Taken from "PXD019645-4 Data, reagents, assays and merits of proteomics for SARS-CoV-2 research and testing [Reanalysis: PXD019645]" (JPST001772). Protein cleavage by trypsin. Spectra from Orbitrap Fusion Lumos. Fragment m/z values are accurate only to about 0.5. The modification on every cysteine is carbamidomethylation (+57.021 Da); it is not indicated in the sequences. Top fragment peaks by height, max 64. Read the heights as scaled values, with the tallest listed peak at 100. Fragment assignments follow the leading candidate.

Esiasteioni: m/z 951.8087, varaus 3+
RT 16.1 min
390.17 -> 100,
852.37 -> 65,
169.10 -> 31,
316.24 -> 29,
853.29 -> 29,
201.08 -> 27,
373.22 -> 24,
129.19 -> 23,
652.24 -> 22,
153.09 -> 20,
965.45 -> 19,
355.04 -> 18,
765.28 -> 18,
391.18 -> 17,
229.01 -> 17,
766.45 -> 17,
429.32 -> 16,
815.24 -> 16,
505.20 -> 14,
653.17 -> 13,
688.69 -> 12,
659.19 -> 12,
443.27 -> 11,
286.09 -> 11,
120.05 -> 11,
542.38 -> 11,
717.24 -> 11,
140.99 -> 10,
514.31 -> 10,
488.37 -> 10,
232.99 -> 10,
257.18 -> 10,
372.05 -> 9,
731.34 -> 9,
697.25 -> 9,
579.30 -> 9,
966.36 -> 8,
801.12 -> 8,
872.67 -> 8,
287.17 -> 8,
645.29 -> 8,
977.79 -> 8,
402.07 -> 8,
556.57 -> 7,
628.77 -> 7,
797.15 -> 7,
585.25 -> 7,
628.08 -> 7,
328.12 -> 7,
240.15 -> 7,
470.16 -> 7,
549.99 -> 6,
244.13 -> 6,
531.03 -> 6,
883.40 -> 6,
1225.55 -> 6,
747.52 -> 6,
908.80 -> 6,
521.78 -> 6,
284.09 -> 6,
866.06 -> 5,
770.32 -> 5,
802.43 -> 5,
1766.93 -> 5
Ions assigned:
F immonium	120.05
b_2(2+)	129.19
b_2-NH3	240.15
b_2	257.18
b_3-NH3	355.04
b_3	372.05
y_4-NH3	373.22
y_4	390.17
y_4+i	391.18
b_4	443.27
y_5	505.20
y_6	652.24
b_6	659.19
y_13(2+) or b_20(3+)	697.25
b_14(2+)	731.34
y_7	765.28
b_16(2+)	815.24
y_8	852.37
y_8+i	853.29
y_17(2+)	883.40
y_9	965.45
y_9+i	966.36
y_11	1225.55
Proposed sequence: KQDASEKDSVPMGSPAFLLSLFDGGTR - secure
Mods: none | Molecular formula: C124H197N33O42S | Calculated monoisotopic mass: 2852.4015 Da | Intensity explained: 52% | Cleavages seen: 13 of 26 | Measured neutral mass: 2852.404 Da